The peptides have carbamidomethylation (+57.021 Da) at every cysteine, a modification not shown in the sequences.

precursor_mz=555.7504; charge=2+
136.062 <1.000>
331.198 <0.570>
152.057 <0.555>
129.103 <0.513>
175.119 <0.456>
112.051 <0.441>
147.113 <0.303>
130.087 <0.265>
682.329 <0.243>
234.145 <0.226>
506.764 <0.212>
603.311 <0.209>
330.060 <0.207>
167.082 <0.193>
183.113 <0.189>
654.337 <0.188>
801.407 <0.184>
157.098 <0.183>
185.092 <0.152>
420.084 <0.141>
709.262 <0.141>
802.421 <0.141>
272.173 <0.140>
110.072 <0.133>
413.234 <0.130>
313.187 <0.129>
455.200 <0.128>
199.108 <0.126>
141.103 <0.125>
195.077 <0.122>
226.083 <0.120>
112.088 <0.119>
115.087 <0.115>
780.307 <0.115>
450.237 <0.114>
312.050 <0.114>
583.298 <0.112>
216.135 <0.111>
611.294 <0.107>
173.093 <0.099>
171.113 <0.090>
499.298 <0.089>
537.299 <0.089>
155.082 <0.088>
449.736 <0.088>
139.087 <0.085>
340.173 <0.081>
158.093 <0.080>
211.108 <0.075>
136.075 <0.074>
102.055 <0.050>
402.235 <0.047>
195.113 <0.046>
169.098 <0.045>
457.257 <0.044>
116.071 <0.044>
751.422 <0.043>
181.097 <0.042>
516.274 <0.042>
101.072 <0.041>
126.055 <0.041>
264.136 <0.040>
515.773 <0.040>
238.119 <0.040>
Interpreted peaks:
- 147.113: y1
- 234.145: y2
- 331.198: y3
- 402.235: y4
- 709.262: b6
- 780.307: b7
- 129.103: y1-H2O
- 130.087: y1-NH3
- 216.135: y2-H2O
- 313.187: y3-H2O
- 340.173: b3-H3PO4
- 455.200: b4-H3PO4
- 611.294: b6-H3PO4
- 682.329: b7-H3PO4
- 506.764: precursor-H3PO4++
- 112.088: immonium R-NH3
Best candidate: RNS[+79.9663]DGVAPSK, 99%
PTMs: phosphorylation on S3 | Calculated mass: 1109.4867 Da | Precursor mass error: -0.4 ppm | Bond coverage: 4 of 9 | Protein's organism: Neurospora crassa | Precursor neutral mass: 1109.486 Da

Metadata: Sampled organism(s): Neurospora crassa. Experimental condition: strain: FGSC 2489; genotype: wild type; medium: Vogel's salts, pre-grown on 2% sucrose; treatment: D-glucose; dose: 2 mM; time: 2 minute; extract: IMAC phosphopeptide enrichment. Digestion was done with trypsin. The mass spectrometer was Q Exactive.